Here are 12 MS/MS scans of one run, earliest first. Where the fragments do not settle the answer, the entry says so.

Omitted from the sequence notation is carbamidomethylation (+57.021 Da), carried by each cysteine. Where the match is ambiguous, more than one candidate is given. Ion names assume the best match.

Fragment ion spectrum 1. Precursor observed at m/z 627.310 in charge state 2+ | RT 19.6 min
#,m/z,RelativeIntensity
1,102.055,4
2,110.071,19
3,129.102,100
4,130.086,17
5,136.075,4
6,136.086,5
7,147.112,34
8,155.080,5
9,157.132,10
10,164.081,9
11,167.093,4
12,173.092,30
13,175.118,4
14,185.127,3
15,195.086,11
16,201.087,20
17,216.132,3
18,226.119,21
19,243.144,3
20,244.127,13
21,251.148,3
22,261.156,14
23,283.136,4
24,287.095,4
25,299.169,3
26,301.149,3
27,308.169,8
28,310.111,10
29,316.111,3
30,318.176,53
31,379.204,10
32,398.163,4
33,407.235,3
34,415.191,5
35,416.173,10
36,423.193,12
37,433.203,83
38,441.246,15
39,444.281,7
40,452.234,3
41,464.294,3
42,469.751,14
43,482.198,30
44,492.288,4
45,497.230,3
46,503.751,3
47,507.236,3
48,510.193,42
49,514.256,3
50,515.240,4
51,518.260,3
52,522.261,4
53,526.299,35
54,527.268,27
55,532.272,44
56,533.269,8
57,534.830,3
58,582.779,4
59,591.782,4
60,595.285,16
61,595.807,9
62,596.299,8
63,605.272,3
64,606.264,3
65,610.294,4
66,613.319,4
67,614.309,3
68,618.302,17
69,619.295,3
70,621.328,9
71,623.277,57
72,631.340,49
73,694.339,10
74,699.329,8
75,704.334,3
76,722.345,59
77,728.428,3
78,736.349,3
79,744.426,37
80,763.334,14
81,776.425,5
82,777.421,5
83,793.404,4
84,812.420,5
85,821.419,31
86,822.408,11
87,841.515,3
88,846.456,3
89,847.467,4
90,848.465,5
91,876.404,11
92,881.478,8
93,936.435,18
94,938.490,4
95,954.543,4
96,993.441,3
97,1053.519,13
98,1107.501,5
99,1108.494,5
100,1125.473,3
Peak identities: none
Candidates, best first: no reliable match

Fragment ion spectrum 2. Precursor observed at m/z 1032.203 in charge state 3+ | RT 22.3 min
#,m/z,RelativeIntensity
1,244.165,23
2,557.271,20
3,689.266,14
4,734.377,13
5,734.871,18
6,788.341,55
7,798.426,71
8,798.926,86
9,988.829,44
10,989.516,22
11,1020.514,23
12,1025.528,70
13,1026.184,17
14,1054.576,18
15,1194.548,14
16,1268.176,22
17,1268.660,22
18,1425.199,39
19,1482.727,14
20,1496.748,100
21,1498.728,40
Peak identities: none
Candidates, best first: no reliable match

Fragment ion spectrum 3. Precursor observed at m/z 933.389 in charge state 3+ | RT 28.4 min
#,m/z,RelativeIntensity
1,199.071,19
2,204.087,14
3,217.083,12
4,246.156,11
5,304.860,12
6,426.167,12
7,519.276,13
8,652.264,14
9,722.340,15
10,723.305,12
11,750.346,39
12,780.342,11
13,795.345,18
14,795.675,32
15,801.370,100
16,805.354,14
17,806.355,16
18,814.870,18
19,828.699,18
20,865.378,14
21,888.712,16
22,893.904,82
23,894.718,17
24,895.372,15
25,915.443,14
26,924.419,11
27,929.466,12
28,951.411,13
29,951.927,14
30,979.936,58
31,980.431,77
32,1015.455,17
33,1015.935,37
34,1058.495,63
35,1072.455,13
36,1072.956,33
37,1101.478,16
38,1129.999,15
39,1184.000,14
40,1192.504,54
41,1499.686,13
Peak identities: none
Candidates, best first: unassigned

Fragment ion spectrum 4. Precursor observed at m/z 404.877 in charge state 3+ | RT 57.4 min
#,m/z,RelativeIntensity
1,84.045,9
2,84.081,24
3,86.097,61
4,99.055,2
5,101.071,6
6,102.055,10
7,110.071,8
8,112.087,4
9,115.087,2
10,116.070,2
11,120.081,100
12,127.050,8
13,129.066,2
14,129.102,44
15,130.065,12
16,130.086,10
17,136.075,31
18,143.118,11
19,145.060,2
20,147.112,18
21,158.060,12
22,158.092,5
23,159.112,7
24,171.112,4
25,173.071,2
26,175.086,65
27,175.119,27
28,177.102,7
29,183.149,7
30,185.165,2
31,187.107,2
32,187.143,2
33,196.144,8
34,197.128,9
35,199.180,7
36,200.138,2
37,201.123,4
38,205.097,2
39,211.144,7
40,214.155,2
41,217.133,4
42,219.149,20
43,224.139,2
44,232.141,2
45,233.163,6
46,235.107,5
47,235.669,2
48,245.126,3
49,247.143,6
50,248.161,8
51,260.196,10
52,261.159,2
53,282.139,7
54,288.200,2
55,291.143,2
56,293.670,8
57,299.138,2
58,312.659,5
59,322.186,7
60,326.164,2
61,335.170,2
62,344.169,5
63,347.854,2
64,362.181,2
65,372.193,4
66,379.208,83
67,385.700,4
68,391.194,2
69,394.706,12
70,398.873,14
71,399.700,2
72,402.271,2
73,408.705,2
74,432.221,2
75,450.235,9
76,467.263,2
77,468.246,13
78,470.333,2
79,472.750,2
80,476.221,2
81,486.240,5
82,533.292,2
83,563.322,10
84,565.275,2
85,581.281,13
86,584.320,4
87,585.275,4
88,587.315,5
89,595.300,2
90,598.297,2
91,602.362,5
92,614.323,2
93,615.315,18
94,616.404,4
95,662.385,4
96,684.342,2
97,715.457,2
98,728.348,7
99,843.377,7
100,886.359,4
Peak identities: none
Candidates, best first: unidentified

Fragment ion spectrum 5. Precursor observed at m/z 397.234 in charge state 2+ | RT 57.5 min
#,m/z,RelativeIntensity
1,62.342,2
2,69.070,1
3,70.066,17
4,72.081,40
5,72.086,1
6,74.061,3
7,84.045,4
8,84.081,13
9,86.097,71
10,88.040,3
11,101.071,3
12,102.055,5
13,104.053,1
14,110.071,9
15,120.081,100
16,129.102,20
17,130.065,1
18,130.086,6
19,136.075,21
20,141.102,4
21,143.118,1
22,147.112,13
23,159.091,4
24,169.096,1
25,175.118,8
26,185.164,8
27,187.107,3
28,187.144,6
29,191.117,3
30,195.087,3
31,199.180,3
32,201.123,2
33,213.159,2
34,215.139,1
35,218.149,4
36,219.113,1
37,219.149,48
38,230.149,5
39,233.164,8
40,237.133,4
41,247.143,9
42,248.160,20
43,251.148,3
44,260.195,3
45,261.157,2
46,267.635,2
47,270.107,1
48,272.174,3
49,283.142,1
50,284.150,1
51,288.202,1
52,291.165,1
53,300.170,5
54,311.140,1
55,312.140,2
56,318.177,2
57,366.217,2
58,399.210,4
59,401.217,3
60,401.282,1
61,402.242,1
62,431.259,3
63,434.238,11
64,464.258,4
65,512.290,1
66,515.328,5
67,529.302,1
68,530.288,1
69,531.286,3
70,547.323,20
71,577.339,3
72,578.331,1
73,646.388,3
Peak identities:
imm V: 72.081
imm K-17: 84.081
imm F: 120.081
y1-18: 129.102
y1-17: 130.086
y1: 147.112
a2: 219.149
b2: 247.143
y2: 261.157
y4-18: 401.217
y5-18: 529.302
y5-17: 530.288
y5: 547.323
y6: 646.388
Candidates, best first:
  FVKASNK (35%)

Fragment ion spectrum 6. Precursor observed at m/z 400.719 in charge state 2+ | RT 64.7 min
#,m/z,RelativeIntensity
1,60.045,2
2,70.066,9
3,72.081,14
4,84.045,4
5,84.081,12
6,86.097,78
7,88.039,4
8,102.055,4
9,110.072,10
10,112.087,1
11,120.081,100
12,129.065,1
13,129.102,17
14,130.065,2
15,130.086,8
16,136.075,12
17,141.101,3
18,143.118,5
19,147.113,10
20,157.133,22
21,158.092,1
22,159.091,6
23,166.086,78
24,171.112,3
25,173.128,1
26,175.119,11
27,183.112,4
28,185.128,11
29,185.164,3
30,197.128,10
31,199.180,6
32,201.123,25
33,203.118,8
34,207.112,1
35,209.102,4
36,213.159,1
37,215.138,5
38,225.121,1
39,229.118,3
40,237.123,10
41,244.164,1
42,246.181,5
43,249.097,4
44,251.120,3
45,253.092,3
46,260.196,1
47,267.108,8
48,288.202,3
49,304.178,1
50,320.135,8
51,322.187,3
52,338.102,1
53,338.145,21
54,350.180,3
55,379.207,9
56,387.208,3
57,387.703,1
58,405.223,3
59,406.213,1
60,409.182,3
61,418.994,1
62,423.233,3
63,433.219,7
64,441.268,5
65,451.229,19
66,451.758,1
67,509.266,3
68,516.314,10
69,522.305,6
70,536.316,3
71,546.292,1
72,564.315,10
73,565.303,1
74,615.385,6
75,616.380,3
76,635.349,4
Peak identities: none
Candidates, best first: no confident match

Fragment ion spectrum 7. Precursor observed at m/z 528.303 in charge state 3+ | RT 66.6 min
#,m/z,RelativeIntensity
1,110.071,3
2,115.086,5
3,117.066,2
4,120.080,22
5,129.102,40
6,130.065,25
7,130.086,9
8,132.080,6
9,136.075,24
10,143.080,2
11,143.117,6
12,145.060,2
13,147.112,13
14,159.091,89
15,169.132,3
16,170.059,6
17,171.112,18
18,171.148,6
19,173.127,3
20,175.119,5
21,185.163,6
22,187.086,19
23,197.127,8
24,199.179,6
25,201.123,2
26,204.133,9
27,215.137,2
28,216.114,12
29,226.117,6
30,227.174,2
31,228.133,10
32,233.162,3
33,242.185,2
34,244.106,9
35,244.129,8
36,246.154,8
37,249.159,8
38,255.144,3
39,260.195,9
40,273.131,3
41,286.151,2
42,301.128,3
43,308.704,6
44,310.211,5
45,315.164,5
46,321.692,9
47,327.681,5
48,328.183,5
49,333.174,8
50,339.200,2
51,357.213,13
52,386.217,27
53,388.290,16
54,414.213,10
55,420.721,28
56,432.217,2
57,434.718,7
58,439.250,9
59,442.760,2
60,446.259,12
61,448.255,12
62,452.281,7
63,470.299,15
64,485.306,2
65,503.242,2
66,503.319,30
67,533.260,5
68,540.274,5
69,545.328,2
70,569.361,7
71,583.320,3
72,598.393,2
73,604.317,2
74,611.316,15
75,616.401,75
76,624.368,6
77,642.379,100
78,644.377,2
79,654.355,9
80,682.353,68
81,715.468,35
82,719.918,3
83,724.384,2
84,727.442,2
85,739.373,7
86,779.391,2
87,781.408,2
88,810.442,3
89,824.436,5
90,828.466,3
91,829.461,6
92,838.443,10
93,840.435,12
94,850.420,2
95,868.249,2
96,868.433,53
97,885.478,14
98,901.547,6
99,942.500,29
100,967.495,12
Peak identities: none
Candidates, best first: unassigned

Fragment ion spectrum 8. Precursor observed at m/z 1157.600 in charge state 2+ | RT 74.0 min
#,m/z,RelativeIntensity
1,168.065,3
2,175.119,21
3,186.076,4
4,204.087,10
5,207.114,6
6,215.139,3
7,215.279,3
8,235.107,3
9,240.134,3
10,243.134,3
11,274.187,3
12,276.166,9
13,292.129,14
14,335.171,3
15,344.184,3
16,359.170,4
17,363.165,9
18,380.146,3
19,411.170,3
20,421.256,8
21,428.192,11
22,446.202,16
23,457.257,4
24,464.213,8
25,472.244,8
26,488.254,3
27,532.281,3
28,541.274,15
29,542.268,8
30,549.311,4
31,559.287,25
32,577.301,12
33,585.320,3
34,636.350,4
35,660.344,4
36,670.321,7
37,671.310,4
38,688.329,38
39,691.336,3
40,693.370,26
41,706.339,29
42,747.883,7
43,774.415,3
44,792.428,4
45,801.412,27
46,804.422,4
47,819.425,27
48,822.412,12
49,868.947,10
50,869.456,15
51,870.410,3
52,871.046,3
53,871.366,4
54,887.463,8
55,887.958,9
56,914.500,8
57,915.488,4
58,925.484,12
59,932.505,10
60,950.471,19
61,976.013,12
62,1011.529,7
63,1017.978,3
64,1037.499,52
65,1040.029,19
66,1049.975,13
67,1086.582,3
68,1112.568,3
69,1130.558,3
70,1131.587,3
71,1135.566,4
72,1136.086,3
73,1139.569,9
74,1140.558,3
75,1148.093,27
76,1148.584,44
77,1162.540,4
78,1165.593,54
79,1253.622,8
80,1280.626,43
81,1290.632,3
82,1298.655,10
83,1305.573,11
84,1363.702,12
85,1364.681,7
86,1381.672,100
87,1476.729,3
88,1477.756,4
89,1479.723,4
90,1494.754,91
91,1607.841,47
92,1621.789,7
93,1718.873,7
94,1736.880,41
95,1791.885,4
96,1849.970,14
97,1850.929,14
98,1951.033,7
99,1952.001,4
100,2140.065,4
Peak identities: none
Candidates, best first: unassigned

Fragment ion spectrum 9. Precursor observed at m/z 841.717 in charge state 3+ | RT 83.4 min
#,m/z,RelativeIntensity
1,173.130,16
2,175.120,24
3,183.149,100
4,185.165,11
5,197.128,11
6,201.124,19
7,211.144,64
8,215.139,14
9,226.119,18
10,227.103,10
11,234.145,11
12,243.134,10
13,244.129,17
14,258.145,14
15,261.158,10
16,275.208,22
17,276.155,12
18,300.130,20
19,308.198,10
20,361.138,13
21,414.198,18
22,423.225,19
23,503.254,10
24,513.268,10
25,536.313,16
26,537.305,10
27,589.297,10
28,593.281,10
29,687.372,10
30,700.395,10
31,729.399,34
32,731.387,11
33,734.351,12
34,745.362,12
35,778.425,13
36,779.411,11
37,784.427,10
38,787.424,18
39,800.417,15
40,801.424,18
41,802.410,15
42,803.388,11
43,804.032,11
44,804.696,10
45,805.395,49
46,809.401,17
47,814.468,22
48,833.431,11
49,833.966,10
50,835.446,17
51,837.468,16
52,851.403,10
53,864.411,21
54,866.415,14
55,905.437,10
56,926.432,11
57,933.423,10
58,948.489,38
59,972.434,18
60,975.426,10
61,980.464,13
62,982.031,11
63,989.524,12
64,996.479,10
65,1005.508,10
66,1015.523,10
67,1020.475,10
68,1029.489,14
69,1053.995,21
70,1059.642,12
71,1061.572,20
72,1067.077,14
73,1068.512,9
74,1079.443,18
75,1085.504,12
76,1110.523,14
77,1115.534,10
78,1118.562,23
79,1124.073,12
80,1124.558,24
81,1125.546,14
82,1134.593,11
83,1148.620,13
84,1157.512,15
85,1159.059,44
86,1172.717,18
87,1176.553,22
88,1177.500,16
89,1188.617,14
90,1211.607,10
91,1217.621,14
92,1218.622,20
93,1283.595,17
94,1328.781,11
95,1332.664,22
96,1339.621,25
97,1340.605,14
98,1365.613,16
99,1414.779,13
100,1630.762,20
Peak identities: none
Candidates, best first: none found

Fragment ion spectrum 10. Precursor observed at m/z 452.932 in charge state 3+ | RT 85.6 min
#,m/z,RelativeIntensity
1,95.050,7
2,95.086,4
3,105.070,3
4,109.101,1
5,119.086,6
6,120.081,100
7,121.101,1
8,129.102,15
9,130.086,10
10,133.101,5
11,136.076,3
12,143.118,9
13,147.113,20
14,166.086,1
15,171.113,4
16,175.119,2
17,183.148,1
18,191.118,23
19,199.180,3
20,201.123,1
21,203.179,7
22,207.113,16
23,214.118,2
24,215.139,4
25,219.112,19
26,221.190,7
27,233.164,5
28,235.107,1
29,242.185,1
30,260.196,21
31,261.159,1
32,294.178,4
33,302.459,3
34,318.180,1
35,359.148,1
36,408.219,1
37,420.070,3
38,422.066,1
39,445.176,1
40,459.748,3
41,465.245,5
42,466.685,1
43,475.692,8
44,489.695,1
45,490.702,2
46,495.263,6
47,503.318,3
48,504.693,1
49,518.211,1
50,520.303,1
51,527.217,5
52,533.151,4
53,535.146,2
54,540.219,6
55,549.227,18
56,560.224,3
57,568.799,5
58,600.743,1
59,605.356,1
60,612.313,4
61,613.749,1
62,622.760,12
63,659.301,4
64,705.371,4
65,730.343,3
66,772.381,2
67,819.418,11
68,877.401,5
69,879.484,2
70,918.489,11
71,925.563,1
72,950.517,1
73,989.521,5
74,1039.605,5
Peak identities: none
Candidates, best first: unassigned

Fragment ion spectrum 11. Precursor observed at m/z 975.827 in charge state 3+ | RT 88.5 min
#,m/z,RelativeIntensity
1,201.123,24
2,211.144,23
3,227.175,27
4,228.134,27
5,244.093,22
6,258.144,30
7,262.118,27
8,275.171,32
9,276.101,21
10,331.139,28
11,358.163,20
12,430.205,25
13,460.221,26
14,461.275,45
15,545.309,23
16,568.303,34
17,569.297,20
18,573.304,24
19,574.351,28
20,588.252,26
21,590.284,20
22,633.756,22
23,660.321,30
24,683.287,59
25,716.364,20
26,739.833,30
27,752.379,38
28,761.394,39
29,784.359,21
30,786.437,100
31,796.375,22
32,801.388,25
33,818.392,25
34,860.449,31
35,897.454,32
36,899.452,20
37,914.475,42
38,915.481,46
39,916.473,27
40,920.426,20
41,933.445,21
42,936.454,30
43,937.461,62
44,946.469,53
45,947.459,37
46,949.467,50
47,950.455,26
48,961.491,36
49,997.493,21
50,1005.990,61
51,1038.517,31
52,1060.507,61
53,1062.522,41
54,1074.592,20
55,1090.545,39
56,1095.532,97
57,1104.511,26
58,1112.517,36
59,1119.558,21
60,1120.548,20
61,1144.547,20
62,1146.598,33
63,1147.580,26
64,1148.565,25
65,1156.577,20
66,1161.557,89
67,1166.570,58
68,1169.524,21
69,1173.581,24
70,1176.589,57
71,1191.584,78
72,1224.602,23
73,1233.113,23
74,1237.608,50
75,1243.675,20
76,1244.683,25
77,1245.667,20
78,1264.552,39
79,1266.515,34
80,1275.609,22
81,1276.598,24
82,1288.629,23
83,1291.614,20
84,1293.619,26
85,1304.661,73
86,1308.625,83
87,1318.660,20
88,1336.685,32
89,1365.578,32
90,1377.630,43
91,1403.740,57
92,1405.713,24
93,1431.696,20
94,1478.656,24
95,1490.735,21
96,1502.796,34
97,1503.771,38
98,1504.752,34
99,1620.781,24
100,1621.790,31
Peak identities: none
Candidates, best first: no peptide assigned
Part of the spectrum fits: NM[Oxidation]ITGTSQADCAVLIVAAGTGEFEAGISK (3+), giving y9 937.461, y10 1038.517, y11 1095.532, y12 1166.570, y13 1237.608, b12 1266.515, b13 1365.578, b14 1478.656

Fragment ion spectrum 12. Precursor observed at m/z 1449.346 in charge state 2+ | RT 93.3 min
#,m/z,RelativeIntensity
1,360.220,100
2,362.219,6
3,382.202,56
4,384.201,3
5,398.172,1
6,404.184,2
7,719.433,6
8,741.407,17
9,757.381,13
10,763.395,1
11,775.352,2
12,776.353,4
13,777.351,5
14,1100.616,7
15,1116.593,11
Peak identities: none
Candidates, best first: no peptide assigned

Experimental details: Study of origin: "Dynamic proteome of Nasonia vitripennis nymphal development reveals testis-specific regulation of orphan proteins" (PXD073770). The sample was prepared from Nasonia vitripennis. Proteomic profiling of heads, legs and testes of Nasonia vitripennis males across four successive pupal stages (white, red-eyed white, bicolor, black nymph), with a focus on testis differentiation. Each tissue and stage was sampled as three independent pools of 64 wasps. The proteins underwent trypsin digestion. Analysis was carried out on Q Exactive HF.